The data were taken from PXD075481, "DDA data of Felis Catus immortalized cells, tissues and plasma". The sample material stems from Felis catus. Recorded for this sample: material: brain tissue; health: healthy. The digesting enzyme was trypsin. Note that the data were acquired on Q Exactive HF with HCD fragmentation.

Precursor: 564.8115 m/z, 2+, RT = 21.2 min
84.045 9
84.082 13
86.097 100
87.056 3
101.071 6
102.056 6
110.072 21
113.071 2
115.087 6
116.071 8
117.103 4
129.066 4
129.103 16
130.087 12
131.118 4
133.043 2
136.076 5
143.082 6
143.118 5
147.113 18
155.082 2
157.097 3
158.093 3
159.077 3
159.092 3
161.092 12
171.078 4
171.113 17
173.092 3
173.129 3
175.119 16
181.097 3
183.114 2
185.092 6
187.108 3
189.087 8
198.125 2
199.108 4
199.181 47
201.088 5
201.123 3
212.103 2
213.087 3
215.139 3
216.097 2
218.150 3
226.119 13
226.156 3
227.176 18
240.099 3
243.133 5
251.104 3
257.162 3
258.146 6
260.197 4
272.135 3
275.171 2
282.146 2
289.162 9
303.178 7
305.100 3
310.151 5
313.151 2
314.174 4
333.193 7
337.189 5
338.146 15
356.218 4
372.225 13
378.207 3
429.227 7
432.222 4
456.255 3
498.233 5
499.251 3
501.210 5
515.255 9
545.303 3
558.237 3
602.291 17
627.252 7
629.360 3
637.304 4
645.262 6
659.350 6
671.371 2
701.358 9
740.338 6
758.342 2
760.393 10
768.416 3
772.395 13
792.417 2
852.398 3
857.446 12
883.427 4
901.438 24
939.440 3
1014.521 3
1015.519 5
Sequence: IGTPTNLEQR (99%)
PTMs: none
Molecular formula: C47H81N15O17
Precursor mass error: +13.2 ppm
Taxon: Felis catus
Precursor neutral mass: 1127.608 Da
Stretches of unproven order: none
Peaks accounted for: 175.119 -> y(1) | 303.178 -> y(2) | 432.222 -> y(3) | 545.303 -> y(4) | 659.350 -> y(5) | 760.393 -> y(6) | 857.446 -> y(7) | 429.227 -> y(7)²⁺ | 1015.519 -> y(9) | 171.113 -> b(2) | 158.093 -> y(1)-NH3 | 499.251 -> y(9)-H2O²⁺ | 143.118 -> a(2) | 313.151 -> PTN internal | 84.045 -> Imm-E-H2O | 86.097 -> Imm-L/I | 87.056 -> Imm-N | 101.071 -> Imm-Q | 102.056 -> Imm-E
Looks chimeric with: IIEAVSPENR (2+), giving 227.176 -> b(2) | 289.162 -> y(2) | 356.218 -> b(3) | 515.255 -> y(4) | 602.291 -> y(5) | 701.358 -> y(6) | 772.395 -> y(7) | 901.438 -> y(8) | 1014.521 -> y(9)